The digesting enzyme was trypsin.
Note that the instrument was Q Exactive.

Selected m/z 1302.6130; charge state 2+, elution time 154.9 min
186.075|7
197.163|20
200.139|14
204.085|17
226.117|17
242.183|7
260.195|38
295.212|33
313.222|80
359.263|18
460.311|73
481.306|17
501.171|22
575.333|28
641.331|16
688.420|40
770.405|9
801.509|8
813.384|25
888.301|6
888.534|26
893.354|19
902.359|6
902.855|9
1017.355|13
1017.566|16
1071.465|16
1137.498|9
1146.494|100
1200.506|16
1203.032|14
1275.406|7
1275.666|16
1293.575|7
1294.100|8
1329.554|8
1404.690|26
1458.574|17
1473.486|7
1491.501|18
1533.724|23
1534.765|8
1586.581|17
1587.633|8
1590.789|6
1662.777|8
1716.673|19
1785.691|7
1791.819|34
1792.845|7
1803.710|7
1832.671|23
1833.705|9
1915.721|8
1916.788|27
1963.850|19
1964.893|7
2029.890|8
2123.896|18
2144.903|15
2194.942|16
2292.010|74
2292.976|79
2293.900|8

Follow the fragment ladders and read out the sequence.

Precursor (2+) at m/z 1302.6130: neutral mass 2603.211 Da.

We read the y series from the C-terminus, starting from water plus a proton (19.018):
y2 260.195: +241.177 = a gap that fits K + L/I (order open)
y3 359.263: +99.068 = V
y4 460.311: +101.048 = T
y5 575.333: +115.022 = D
y6 688.420: +113.087 = L/I
y7 801.509: +113.089 = L/I
y8 888.534: +87.025 = S
y9 1017.566: +129.032 = E
y11 1275.666: +258.100 = possibly E + E
y12 1404.690: +129.024 = E
y13 1533.724: +129.034 = E
y14 1662.777: +129.053 = E
y15 1791.819: +129.042 = E
y17 1963.850: +172.031 = a gap that fits D + G (order open)
y 2123.896: +160.046 = possibly C(+57.02)
y 2194.942: +71.046 = A
y 2292.010: +97.068 = P
Gap between the last y ion and the whole peptide (MH+): 312.21 = possibly R + R

Reading the b ions from the N-terminus, with a proton (1.007) as the start:
b2 200.139: +199.132 = a gap that fits A + K (order open)
b3 313.222: +113.083 = L/I
b5 481.306: +168.084 = a gap that fits A + P (order open)
b 641.331: +160.025 = possibly C(+57.02)
b 813.384: +172.053 = a gap that fits D + G (order open)
b 1071.465: +258.081 = possibly E + E
b 1200.506: +129.041 = E
b 1329.554: +129.048 = E
b 1587.633: +258.079 = possibly E + E
b 1716.673: +129.040 = E
b 1803.710: +87.037 = S
b 1916.788: +113.078 = L/I
b 2029.890: +113.102 = L/I
b 2144.903: +115.013 = D

Combined: [199.132 Da]LPA[160.025 Da][172.053 Da]EEEE[258.079 Da]ESLLDTV[241.177 Da]. These steps give only the mass of each gap. Leu and Ile weigh the same, so both are written L.

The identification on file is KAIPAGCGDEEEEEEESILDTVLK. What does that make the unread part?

KA accounts for the 199.132 gap (calc. 199.132).
GC accounts for the 160.025 gap (calc. 160.031).
GD accounts for the 172.053 gap (calc. 172.048).
EE accounts for the 258.079 gap (calc. 258.085).
LK accounts for the 241.177 gap (calc. 241.179).
Calculated mass 2603.216 Da; observed 2603.211 Da.

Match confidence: 99%
Assignments: 200.139: b2; 226.117: int(PAG); 242.183: y2-H2O; 260.195: y2; 295.212: b3-H2O; 313.222: b3; 359.263: y3; 460.311: y4; 481.306: b5; 501.171: int(PAGCGD); 575.333: y5; 641.331: b7; 688.420: y6; 801.509: y7; 813.384: b9; 888.534: y8; 893.354: b17-H2O++; 902.359: b17++; 902.855: b17++ isotope; 1017.566: y9; 1071.465: b11; 1137.498: y21-H2O++; 1146.494: y21++; 1200.506: b12; 1203.032: y22++; 1275.666: y11; 1293.575: prec-H2O++; 1294.100: prec-NH3++; 1329.554: b13; 1404.690: y12; 1458.574: b14; 1533.724: y13; 1587.633: b15; 1662.777: y14; 1716.673: b16; 1785.691: b17-H2O; 1791.819: y15; 1803.710: b17; 1916.788: b18; 1963.850: y17; 2029.890: b19; 2123.896: y19; 2144.903: b20; 2194.942: y20; 2292.010: y21